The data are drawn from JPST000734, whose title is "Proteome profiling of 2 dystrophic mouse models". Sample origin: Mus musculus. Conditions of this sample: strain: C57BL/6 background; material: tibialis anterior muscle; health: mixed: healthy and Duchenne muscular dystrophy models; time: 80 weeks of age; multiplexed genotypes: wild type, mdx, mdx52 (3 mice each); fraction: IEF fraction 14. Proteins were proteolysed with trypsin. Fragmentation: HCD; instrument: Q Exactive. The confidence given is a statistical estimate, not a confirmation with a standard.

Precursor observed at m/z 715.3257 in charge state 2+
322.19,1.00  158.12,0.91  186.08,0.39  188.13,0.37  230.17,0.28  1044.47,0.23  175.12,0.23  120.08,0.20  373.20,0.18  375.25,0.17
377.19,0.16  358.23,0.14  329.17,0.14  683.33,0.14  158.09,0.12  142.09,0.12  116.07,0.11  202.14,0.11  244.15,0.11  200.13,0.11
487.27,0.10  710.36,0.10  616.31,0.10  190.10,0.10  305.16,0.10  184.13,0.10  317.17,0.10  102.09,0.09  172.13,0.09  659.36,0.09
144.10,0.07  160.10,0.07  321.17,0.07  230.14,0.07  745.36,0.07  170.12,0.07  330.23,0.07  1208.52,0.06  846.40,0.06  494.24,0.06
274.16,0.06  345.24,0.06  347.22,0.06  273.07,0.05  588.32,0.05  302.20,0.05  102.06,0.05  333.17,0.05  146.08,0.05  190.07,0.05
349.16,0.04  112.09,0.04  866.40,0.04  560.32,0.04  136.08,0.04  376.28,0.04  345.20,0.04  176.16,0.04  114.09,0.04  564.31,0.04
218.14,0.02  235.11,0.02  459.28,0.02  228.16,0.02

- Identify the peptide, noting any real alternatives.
  [TMT6plex]-QEEETM[Oxidation]DFR (0.99)

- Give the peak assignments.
  102.06 -> imm(E), 112.09 -> imm(R-NH3), 120.08 -> imm(F), 158.09 -> y1-NH3+, 175.12 -> y1+, 230.17 -> intact tag, 305.16 -> y2-NH3+, 322.19 -> y2+, 330.23 -> a1+, 358.23 -> b1+, 459.28 -> a2+, 487.27 -> b2+, 588.32 -> a3+, 616.31 -> b3+, 683.33 -> precursor-CH4SO++, 745.36 -> b4+, 846.40 -> b5+, 1044.47 -> b7-CH4SO+

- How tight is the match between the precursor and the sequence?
  Calculation gives m/z 715.3270, hence an error of -1.8 ppm.

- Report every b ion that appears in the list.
  b1, b2, b3, b4 and b5.